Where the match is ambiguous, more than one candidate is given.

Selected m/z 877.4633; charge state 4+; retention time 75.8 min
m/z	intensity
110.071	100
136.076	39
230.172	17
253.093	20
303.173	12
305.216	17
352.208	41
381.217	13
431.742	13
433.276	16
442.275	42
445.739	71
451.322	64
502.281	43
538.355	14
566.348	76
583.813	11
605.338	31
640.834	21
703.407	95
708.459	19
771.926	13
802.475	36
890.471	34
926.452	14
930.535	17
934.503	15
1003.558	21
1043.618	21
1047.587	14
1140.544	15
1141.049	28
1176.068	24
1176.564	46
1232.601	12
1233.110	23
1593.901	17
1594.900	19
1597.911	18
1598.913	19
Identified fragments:
451.32: y1
566.35: y2
703.41: y3
352.21: y3²⁺
802.48: y4
930.54: y5
1043.62: y6
771.93: y11²⁺
442.28: b1
605.34: b2
303.17: b2²⁺
381.22: b4²⁺
890.47: b5
445.74: b5²⁺
1003.56: b6
502.28: b6²⁺
583.81: b7²⁺
640.83: b8²⁺
926.45: b13²⁺
1140.54: b17²⁺
1176.07: b18²⁺
1232.60: b19²⁺
253.09: internal DH
110.07: Imm-H
136.08: Imm-Y
305.22: whole tag
1141.05: b17²⁺ isotope
1176.56: b18²⁺ isotope
1233.11: b19²⁺ isotope
Plausible peptides: {"[+304.2071]-HYVGELYNYGVDHLGEEAILQVHDK[+304.2071]": "firm, 99%"}
Chemical formula: C147[13C]14H242N36[15N]4O47 | Precursor error: +3.2 ppm | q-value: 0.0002 | Protein match: Rab3 GTPase-activating protein non-catalytic subunit (RAB3GAP2, Q9H2M9) | Order not fixed by the main ion series: V3-G4, Y9-H13, G15-E17

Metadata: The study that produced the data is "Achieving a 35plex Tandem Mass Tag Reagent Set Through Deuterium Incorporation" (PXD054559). Species sampled: Homo sapiens. Sample details: material: cells. Protein cleavage by trypsin. Precursors were fragmented using HCD.